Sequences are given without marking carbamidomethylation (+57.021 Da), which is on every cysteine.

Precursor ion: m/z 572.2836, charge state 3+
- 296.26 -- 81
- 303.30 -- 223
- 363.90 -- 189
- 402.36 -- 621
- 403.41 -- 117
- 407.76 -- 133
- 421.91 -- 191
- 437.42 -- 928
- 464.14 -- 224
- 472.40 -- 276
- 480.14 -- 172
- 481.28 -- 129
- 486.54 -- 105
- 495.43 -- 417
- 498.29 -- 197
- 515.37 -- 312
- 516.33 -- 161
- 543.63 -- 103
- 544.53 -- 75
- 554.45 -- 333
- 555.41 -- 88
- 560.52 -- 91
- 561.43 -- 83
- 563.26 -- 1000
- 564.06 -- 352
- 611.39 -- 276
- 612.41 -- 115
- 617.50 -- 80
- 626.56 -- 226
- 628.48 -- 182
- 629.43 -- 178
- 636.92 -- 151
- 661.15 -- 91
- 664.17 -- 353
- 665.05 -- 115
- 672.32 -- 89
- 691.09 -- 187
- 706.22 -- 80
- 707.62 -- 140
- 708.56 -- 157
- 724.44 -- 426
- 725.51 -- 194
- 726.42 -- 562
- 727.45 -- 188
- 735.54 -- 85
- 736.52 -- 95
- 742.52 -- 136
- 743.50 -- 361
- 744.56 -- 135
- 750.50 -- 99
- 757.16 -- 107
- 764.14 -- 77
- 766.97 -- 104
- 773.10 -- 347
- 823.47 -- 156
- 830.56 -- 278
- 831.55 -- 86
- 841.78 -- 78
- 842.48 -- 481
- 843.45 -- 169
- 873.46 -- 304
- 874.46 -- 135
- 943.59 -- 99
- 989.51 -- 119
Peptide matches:
* GLEDKEAVFYVEMGK	99%
Mods: none
Molecular formula: C77H119N17O25S
Monoisotopic mass: 1713.8284 Da
Intensity explained: 46%
Bonds covered: 9 of 14
Protein match: Filamin-A (CGI_10009093, K1RA95)
Protein positions: 366-380
Neutral mass: 1713.829 Da
Residues the ladder does not order: G1-L2, D4-E6, M13-K15
Peak annotations:
421.91  b8^2+
437.42  y7^2+
464.14  y4
495.43  b9^2+
563.26  y5
617.50  b11-H2O^2+
626.56  b11^2+
672.32  b6
691.09  b12^2+
708.56  y12^2+
726.42  y6
727.45  y6 iso1
743.50  b7
744.56  b7 iso1
764.14  y13-H2O^2+
773.10  y13^2+
842.48  b8
843.45  b8 iso1
873.46  y7
874.46  y7 iso1
989.51  b9

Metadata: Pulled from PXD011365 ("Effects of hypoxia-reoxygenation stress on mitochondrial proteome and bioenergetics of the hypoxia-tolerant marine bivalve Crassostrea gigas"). Source species: Magallana gigas. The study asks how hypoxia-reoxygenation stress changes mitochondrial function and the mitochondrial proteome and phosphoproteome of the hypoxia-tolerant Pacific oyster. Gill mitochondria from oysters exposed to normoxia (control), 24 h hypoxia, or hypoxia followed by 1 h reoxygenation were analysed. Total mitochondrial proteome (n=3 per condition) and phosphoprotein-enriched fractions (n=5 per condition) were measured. The sample: material: gill mitochondria; extract: phosphoprotein-enriched mitochondrial proteins. The protease used was trypsin. Tandem mass spectra were obtained by CID. Low-resolution MS/MS; allow 0.5 m/z on fragment masses.